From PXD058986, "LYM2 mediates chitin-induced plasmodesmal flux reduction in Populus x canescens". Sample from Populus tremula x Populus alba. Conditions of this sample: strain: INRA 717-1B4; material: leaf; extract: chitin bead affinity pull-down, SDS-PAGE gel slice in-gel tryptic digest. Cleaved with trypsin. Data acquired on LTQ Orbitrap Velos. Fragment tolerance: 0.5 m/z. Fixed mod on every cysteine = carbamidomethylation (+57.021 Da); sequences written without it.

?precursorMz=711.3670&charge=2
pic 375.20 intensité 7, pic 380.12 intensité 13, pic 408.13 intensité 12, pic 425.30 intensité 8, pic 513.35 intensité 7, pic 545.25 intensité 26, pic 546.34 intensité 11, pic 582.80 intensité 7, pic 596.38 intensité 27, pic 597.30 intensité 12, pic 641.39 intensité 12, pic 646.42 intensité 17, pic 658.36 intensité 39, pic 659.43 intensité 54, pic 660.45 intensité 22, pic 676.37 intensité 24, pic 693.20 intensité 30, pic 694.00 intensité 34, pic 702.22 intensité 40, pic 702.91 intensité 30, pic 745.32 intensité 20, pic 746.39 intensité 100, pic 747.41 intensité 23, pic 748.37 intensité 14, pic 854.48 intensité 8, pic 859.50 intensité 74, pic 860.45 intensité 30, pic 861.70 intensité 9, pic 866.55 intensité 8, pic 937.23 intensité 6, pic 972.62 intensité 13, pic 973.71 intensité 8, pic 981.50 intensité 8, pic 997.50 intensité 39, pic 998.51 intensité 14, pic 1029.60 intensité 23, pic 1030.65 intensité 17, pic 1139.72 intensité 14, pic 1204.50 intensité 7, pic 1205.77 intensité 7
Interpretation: YGTAGLLSPNTEAK
Reliability: firm, 99%
Modified residues: none
Elemental formula: C62H100N16O22
Share of listed intensity explained: 56%
Backbone bonds with an ion: 6 of 13
Marked peaks: y6 = 659.43, y7 = 746.39, y8 = 859.50, y9 = 972.62, y10 = 1029.60, b7 = 676.37, b12 = 1204.50, y6-H2O = 641.39, b4-H2O = 375.20, b7-H2O = 658.36, y5-NH3 or b6-H2O = 545.25, precursor-H2O 2+ = 702.22, y6 isotope = 660.45, y7 isotope = 747.41, y9 isotope = 973.71, y10 isotope = 1030.65